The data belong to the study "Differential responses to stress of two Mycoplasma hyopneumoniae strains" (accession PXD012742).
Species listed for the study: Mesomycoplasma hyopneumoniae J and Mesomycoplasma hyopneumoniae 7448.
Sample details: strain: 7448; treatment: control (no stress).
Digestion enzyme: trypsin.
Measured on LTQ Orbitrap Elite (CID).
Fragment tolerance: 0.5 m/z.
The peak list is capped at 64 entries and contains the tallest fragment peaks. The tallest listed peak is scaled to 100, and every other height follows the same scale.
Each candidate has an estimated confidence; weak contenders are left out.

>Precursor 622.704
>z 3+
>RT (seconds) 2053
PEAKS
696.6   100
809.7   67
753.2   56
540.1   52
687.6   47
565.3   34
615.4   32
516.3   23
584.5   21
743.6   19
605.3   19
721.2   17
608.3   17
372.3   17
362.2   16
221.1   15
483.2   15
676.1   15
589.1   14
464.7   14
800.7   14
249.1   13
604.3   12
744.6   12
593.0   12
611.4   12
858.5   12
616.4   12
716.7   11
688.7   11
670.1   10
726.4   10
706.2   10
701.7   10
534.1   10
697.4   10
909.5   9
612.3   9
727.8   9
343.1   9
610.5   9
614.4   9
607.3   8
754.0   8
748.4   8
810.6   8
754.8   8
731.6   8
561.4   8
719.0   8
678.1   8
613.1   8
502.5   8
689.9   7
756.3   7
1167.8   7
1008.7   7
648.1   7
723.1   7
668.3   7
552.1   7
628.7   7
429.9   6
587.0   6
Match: TFLLHSPLVDKVEVIR
Match probability: 99%
Elemental formula: C87H144N22O23
Calculated monoisotopic mass: 1865.0775 Da
Backbone bonds with an ion: 10 of 15
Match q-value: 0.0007
Source protein: Large ribosomal subunit protein bL19 (rplS, Q4AA54)
Assignments: 516.3 y_4, 615.4 y_5, 743.6 y_6, 372.3 y_6^2+, 858.5 y_7, 429.9 y_7^2+, 1167.8 y_10, 584.5 y_10^2+, 696.6 y_12^2+, 464.7 y_12^3+, 753.2 y_13^2+, 502.5 y_13^3+, 809.7 y_14^2+, 540.1 y_14^3+, 589.1 y_15^3+, 249.1 b_2, 362.2 b_3, 909.5 b_8, 1008.7 b_9, 676.1 b_12^2+, 687.6 y_12-18^2+, 800.7 y_14-18^2+, 731.6 b_13-18^2+, 221.1 a_2, 616.4 y_5 iso1